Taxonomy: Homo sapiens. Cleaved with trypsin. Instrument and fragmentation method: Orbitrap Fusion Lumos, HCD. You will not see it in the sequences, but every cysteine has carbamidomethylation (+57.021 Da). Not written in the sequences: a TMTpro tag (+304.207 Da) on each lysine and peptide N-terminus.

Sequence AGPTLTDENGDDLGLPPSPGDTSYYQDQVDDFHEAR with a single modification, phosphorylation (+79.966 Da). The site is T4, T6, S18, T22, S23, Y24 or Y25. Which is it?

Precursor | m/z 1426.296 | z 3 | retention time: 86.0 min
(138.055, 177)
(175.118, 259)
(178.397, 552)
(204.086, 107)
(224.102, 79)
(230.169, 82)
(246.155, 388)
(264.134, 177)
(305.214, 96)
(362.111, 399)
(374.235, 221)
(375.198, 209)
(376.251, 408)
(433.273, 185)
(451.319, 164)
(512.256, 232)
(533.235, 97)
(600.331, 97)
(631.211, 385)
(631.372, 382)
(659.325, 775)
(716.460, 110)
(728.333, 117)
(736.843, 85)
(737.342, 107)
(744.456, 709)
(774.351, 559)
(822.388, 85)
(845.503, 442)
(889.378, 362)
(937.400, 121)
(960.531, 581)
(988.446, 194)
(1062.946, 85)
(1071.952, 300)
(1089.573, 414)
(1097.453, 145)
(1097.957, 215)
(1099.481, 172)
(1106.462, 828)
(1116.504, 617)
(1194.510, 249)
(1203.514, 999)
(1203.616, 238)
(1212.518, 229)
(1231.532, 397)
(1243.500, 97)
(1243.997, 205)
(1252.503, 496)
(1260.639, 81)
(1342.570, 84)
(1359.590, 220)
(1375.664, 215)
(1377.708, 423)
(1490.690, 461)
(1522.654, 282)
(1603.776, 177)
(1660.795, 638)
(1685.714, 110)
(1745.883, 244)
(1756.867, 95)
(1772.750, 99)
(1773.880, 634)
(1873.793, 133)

On the basis of y15 2+ at 937.400 and y18 2+ at 1071.952, the site that fits is S18, not T22. The fragment evidence, y15 2+ at 937.400, y18 2+ at 1071.952 and y14 at 1772.750, agrees with S18 but not with S23. A fit to y15 2+ at 937.400, y18 2+ at 1071.952 and y15 at 1873.793 is obtained with S18 and not with Y24. AGPTLTDENGDDLGLPPS(ph)PGDTSYYQDQVDDFHEAR, with S18 as the site.

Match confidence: 0.99
Fragment matches: 175.12 [y1], 246.16 [y2], 305.21 [cleaved tag], 362.11 [int PPS(ph)], 375.20 [y3], 376.25 [b1], 433.27 [b2], 512.26 [y4], 631.21 [int PPS(ph)PGD], 631.37 [b4], 659.33 [y5], 716.46 [a5], 744.46 [b5], 774.35 [y6], 845.50 [b6], 889.38 [y7], 937.40 [y15 2+], 960.53 [b7], 988.45 [y8], 1062.95 [y18-H2O 2+], 1071.95 [y18 2+], 1089.57 [b8], 1099.48 [y9-NH3], 1106.46 [y19-H3PO4 2+], 1116.50 [y9], 1203.51 [y21-H3PO4 2+], 1203.62 [b9], 1231.53 [y10], 1243.50 [y21-H2O 2+], 1244.00 [y21-NH3 2+], 1252.50 [y21 2+], 1260.64 [b10], 1342.57 [y11-NH3], 1359.59 [y11], 1375.66 [b11], 1490.69 [b12], 1522.65 [y12], 1603.78 [b13], 1660.80 [b14], 1685.71 [y13], 1745.88 [a15], 1756.87 [b15-NH3], 1772.75 [y14], 1773.88 [b15], 1873.79 [y15]